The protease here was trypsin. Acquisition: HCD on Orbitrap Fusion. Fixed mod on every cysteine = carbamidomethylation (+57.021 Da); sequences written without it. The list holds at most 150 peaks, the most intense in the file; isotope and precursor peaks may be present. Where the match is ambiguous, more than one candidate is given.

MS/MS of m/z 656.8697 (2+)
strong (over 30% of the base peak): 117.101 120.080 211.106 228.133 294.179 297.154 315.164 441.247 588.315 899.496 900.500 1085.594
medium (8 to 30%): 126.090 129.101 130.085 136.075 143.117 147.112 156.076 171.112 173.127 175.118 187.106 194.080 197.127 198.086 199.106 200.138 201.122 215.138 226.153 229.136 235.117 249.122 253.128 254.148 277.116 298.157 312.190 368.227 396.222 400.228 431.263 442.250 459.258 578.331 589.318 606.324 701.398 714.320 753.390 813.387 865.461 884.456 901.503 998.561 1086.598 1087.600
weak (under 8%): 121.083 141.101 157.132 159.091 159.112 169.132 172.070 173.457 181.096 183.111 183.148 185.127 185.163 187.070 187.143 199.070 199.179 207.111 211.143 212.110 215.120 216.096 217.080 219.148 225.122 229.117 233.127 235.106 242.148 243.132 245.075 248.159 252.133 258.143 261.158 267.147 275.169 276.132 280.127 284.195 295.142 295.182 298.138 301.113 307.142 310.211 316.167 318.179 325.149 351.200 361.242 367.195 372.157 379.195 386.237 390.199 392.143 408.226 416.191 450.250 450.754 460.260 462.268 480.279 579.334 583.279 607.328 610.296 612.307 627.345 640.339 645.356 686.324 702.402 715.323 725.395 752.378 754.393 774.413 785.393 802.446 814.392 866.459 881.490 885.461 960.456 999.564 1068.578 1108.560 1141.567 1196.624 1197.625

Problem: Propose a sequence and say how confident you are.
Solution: VQSVPTLFFFK, 99%

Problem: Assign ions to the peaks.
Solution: 120.080 = immonium F | 121.083 = immonium F iso1 | 129.101 = y1-H2O | 130.085 = y1-NH3 | 147.112 = y1 | 159.112 = internal-SV-CO | 169.132 = internal-VP-CO | 171.112 = internal-PT-CO | 181.096 = internal-PT-H2O | 187.106 = internal-SV | 187.143 = internal-TL-CO | 197.127 = internal-VP | 198.086 = internal-QS-H2O | 199.106 = internal-PT | 200.138 = a2 | 211.106 = b2-NH3 | 212.110 = b2-NH3 iso1 | 215.138 = internal-TL | 216.096 = internal-QS | 228.133 = b2 | 229.136 = b2 iso1 | 261.158 = internal-LF | 267.147 = internal-FF-CO | 294.179 = y2 | 295.142 = internal-FF | 295.182 = y2 iso1 | 297.154 = b3-H2O | 298.138 = b3-NH3 | 298.157 = b3-H2O iso1 | 312.190 = internal-PTL | 315.164 = b3 | 316.167 = b3 iso1 | 351.200 = y5++ | 396.222 = b4-H2O | 408.226 = internal-LFF | 441.247 = y3 | 442.250 = y3 iso1 | 450.250 = y7++ | 450.754 = y7++ iso1 | 459.258 = internal-PTLF | 460.260 = internal-PTLF iso1 | 588.315 = y4 | 589.318 = y4 iso1 | 606.324 = internal-PTLFF | 607.328 = internal-PTLFF iso1 | 701.398 = y5 | 702.402 = y5 iso1 | 753.390 = internal-PTLFFF | 754.393 = internal-PTLFFF iso1 | 802.446 = y6 | 881.490 = y7-H2O | 899.496 = y7 | 900.500 = y7 iso1 | 901.503 = y7 iso2 | 998.561 = y8 | 999.564 = y8 iso1 | 1068.578 = y9-NH3 | 1085.594 = y9 | 1086.598 = y9 iso1 | 1087.600 = y9 iso2 | 1196.624 = y10-NH3 | 1197.625 = y10-NH3 iso1

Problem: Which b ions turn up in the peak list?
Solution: b2 and b3.

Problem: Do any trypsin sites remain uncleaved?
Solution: No, none.